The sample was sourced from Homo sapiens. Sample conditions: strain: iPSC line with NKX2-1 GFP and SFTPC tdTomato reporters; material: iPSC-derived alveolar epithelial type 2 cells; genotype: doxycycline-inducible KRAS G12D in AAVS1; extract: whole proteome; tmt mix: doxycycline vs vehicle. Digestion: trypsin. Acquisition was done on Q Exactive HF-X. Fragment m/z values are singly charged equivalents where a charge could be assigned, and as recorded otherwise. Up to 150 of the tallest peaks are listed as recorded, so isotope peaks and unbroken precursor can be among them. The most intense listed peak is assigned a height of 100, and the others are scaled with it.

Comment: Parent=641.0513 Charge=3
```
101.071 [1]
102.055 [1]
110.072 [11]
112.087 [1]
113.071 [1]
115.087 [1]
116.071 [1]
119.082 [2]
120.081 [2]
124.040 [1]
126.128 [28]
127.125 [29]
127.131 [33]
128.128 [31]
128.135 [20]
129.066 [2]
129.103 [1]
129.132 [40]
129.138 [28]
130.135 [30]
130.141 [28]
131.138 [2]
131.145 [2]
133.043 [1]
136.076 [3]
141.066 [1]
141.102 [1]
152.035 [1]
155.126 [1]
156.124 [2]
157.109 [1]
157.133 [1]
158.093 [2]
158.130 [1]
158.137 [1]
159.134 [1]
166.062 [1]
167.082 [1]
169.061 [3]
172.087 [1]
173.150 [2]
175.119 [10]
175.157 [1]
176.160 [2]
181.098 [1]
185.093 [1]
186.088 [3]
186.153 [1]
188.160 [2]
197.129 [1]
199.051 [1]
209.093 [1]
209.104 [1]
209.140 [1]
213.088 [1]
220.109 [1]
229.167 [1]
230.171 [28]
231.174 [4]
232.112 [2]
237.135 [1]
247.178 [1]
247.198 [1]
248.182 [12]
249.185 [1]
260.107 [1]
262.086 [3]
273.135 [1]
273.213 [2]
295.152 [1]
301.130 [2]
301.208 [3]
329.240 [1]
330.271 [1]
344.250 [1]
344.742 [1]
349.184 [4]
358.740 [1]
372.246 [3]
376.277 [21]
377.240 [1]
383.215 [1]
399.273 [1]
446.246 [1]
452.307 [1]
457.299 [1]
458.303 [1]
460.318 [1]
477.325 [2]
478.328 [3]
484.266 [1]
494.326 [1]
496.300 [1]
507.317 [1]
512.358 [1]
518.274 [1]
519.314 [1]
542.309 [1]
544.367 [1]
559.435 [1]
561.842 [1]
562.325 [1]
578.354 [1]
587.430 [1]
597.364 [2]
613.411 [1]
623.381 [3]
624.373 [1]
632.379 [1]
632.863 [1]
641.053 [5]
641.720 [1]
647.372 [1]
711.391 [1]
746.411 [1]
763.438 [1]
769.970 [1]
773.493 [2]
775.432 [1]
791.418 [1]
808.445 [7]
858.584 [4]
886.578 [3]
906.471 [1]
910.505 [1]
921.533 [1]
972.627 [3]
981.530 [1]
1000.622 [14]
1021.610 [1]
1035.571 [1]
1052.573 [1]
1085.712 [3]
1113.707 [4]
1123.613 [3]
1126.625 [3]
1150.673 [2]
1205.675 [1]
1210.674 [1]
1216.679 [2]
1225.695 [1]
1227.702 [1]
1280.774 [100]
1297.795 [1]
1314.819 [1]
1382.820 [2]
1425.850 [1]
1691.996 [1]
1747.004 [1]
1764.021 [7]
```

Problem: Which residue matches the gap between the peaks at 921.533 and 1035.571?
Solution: The spacing comes out at 114.038. That corresponds to asparagine (N), residue mass 114.043.

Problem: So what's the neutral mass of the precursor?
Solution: In daltons, 1920.132, from (m/z − 1.00728) × 3.

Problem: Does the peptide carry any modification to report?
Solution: Yes. To be listed: a TMT 6/10/11-plex tag on the N-terminus and a TMT 6/10/11-plex tag on K1.

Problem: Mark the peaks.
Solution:
m/z 101.07: immonium Q
m/z 102.06: immonium E
m/z 110.07: immonium H
m/z 112.09: immonium R-NH3
m/z 126.13: tag reporter
m/z 127.13: tag reporter
m/z 127.13: tag reporter
m/z 128.13: tag reporter
m/z 128.14: tag reporter
m/z 129.13: tag reporter
m/z 129.14: tag reporter
m/z 130.14: tag reporter
m/z 130.14: tag reporter
m/z 131.14: tag reporter
m/z 131.15: tag reporter
m/z 157.11: y1-H2O
m/z 158.09: y1-NH3
m/z 167.08: PS-H2O internal
m/z 175.12: y1
m/z 185.09: PS internal
m/z 209.10: AH internal
m/z 230.17: intact tag
m/z 231.17: intact tag isotope
m/z 295.15: y2-NH3
m/z 358.74: b2++
m/z 383.22: y3
m/z 496.30: y4
m/z 559.44: a1
m/z 587.43: b1
m/z 597.36: b7-NH3++
m/z 641.05: precursor+++
m/z 711.39: y6
m/z 769.97: b10++
m/z 773.49: b3
m/z 791.42: y7-NH3
m/z 808.45: y7
m/z 858.58: a4
m/z 886.58: b4
m/z 921.53: y8
m/z 972.63: a5
m/z 1000.62: b5
m/z 1035.57: y9
m/z 1085.71: a6
m/z 1113.71: b6
m/z 1205.68: y11
m/z 1280.77: b8-NH3
m/z 1297.80: b8
m/z 1425.85: b9

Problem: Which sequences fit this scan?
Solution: (tmt)-K(tmt)EGLNLPSQLAHR (very high, 99%)

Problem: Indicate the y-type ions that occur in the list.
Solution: y1, y3, y4, y6, y7, y8, y9 and y11.

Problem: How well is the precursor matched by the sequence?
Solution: A theoretical m/z of 641.0510 puts the error at +0.5 ppm.